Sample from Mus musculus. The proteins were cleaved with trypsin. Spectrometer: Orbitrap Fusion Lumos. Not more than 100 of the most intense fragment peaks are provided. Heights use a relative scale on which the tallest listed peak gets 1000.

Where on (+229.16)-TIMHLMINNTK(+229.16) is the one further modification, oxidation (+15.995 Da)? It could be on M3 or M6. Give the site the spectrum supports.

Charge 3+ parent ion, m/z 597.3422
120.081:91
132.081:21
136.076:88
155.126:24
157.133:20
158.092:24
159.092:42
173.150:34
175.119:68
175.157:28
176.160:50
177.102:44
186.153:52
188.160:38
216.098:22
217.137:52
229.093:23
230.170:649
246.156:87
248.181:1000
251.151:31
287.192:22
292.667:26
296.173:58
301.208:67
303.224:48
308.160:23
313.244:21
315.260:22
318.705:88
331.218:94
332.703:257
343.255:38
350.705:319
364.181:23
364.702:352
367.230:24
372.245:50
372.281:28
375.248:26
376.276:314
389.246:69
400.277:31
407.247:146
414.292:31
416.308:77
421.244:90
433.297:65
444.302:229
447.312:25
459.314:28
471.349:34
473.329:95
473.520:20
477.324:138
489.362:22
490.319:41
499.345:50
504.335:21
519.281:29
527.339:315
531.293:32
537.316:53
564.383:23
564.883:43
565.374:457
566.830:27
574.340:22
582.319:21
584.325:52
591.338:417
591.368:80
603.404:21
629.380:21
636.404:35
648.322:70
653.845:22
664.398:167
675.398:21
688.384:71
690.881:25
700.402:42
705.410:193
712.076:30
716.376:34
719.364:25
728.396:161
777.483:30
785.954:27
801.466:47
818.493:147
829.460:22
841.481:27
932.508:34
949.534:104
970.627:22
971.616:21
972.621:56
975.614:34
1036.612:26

Checked against b4 2+ at 364.702, b4 at 728.396 and y6 at 949.534: M3 fits, no fit for M6. (+229.16)-TIM(+15.99)HLMINNTK(+229.16), with M3 as the site.

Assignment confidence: 0.99
Peak identities: y1 (376.276) | y2 (477.324) | y3 (591.368) | y4 (705.410) | y5 (818.493) | y6 (949.534) | b1 (331.218) | b2 (444.302) | b3 (591.338) | b4 (728.396) | b4 2+ (364.702) | b5 (841.481) | b5 2+ (421.244) | y2-H2O (459.314) | y3-NH3 (574.340) | y4-NH3 (688.384) | y5-NH3 (801.466) | y6-NH3 (932.508) | b3-CH4SO (527.339) | b4-CH4SO (664.398) | b5-CH4SO (777.483) | a1 (303.224) | a2 (416.308) | a4 (700.402) | whole tag (230.170)